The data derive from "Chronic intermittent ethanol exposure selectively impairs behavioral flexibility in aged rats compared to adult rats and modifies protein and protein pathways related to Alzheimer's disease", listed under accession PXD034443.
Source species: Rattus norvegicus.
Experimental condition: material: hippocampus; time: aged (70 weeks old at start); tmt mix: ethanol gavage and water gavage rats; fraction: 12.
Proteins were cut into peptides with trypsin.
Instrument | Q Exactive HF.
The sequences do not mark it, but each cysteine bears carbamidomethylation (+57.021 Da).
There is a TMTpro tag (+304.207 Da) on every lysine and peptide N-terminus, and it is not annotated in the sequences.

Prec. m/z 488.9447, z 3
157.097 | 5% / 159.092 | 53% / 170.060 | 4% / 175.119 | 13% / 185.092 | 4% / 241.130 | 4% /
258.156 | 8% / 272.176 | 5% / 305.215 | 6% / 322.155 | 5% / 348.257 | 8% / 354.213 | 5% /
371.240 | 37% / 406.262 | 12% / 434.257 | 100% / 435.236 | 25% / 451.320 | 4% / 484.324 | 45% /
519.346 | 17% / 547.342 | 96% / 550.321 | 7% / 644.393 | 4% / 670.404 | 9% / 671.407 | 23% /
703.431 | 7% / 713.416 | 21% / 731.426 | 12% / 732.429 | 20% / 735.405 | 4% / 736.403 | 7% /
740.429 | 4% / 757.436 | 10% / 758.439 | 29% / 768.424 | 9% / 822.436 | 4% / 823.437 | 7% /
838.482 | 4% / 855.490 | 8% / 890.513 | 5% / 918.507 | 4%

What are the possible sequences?
ELPSWILM[Oxidation]R
How sure: 99%

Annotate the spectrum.
175.119 y1 | 322.155 y2 | 435.236 y3 | 434.257 b1 | 547.342 b2 | 644.393 b3 | 731.426 b4 | 258.156 y2-CH4SO | 371.240 y3-CH4SO | 484.324 y4-CH4SO | 670.404 y5-CH4SO | 757.436 y6-CH4SO | 713.416 b4-H2O | 406.262 a1 | 519.346 a2 | 703.431 a4 | 157.097 int(PS-CO) | 185.092 int(PS) | 159.092 immonium W | 305.215 cleaved tag